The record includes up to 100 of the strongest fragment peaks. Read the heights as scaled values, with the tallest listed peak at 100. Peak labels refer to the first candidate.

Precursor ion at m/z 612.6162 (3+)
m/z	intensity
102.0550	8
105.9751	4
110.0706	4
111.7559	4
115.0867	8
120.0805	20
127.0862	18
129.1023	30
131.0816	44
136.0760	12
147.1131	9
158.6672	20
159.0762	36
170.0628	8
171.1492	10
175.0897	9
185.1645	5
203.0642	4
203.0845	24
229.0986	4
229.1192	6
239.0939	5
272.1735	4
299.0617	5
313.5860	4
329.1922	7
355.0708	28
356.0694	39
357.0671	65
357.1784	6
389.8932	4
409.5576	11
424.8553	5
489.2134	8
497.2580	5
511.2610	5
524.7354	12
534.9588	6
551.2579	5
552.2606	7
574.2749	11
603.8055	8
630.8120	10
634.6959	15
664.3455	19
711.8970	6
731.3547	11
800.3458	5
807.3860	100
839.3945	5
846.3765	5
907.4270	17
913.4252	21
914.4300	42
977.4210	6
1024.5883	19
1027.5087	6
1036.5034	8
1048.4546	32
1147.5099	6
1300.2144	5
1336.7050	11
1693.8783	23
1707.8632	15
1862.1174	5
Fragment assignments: y5+ at 497.2580; y7+ at 731.3547; y8+ at 846.3765; y9+ at 977.4210; y9++ at 489.2134; y10+ at 1048.4546; y10++ at 524.7354; y11+ at 1147.5099; y11++ at 574.2749; y12++ at 630.8120; y16++ at 839.3945; b2+ at 159.0762; y7-H2O++ at 357.1784; a2+ at 131.0816; imm. H at 110.0706; imm. F at 120.0805
ID: SASDNTLVAMDFSGHAGR 90%
Modified residues: none
Elemental formula: C75H118N24O28S
Precursor mass error: -0.0 ppm
Matched intensity: 24%
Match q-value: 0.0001
From protein: Growth factor receptor-bound protein 7 (GRB7, Q14451)
Residues: 366-383
Observed mass: 1834.827 Da
Stretches of unproven order: S1-A2, S3-T6, F12-S13, G14-R18

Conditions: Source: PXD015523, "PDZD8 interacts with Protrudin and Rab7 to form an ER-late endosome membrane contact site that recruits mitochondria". Sample from Homo sapiens. Digestion of the proteins employed trypsin. Recorded on Q Exactive Plus. Fragment peaks have been charge-reduced to 1+ wherever their charge could be determined.